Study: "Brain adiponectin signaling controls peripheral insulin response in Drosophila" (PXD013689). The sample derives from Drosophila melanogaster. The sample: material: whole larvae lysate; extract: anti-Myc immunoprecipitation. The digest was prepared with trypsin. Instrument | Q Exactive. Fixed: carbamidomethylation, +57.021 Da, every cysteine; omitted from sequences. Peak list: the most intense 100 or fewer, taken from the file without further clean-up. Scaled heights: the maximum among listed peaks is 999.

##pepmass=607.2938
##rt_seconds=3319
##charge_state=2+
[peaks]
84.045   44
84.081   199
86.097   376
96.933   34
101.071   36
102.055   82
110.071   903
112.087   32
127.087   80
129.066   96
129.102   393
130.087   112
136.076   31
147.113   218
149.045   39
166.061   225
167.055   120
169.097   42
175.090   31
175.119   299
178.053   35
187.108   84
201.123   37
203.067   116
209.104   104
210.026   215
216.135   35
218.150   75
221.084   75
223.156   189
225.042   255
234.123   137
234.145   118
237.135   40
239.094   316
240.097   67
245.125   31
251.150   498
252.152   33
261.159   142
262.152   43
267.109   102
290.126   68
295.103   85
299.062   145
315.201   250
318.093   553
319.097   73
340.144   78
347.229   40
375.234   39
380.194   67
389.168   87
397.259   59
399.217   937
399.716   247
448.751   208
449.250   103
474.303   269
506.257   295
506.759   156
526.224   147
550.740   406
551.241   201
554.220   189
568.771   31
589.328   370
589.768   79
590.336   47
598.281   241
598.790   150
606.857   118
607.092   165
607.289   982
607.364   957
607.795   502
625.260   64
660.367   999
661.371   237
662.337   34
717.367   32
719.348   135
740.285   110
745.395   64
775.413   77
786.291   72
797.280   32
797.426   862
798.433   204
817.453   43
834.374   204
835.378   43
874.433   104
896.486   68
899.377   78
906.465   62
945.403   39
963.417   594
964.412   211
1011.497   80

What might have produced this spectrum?
SDDVHADVLSR [confident, 99%]

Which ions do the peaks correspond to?
660.367 -> y6 | 607.289 -> parent²⁺ | 399.217 -> y7²⁺ | 110.071 -> immonium H | 797.426 -> y7 | 318.093 -> b3 | 607.795 -> parent²⁺ iso1 | 86.097 -> immonium L/I | 589.328 -> y5 | 175.119 -> y1 | 474.303 -> y4 | 399.716 -> y7²⁺ iso1 | 661.371 -> y6 iso1 | 448.751 -> y8²⁺ | 798.433 -> y7 iso1 | 554.220 -> b5 | 526.224 -> a5 | 203.067 -> b2 | 740.285 -> b7 | 209.104 -> internal HA | 449.250 -> y8²⁺ iso1 | 319.097 -> b3 iso1 | 896.486 -> y8 | 625.260 -> b6 | 590.336 -> y5 iso1 | 262.152 -> y2 | 237.135 -> internal VH | 375.234 -> y3 | 201.123 -> internal LS | 112.087 -> immonium R-NH3 | 245.125 -> y2-NH3
Apparently also in the isolation window: LHEDEQWTR [z=2] - 251.150 -> b2 | 380.194 -> b3 | 719.348 -> y5 | 834.374 -> y6 | 963.417 -> y7